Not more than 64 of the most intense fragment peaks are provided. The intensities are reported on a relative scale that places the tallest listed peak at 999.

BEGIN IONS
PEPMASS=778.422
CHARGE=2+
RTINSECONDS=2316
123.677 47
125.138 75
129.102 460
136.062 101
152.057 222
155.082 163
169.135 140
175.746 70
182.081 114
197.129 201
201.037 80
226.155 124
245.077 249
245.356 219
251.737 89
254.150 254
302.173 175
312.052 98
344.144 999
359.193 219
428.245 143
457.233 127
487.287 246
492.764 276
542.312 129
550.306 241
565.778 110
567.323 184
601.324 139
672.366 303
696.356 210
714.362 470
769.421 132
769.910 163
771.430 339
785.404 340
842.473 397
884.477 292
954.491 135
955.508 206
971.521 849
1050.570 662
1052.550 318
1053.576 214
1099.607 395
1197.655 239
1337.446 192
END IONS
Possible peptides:
1. EDVLKEAVANKGPVS [99%]
Theoretical neutral mass: 1554.8253 Da
Matched intensity: 68%
Bond coverage: 11 of 14
Protein match: Cathepsin S (CTSS, P25774)
Protein's organism: Homo sapiens
Observed mass: 1554.829 Da
Order not fixed by the main ion series: E1-D2, P13-S15
Matched peaks: {"int(GP)": 155.082, "int(PV-CO)": 169.135, "int(PV)": 197.129, "b2": 245.077, "int(GPV)": 254.150, "y3": 302.173, "b3": 344.144, "y4": 359.193, "b4": 457.233, "y5": 487.287, "y11++": 550.306, "b5-H2O": 567.323, "y6": 601.324, "y7": 672.366, "b6-H2O": 696.356, "b6": 714.362, "prec-H2O++": 769.421, "prec-NH3++": 769.910, "y8": 771.430, "b7": 785.404, "y9": 842.473, "b8": 884.477, "y10-NH3": 954.491, "b9": 955.508, "y10": 971.521, "y11": 1099.607, "b11": 1197.655}

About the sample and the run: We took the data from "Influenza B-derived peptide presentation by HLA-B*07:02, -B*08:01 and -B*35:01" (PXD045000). Organism of origin: Homo sapiens. The sample: strain: C1R.B*35:01; material: B-lymphoblastoid cells; genotype: transfected with HLA-B*35:01; treatment: uninfected; extract: HLA class I peptides immunopurified with W6/32 antibody; fraction: pool 5. Take into account that no protease digestion was applied to these peptides. These spectra were measured on Q Exactive.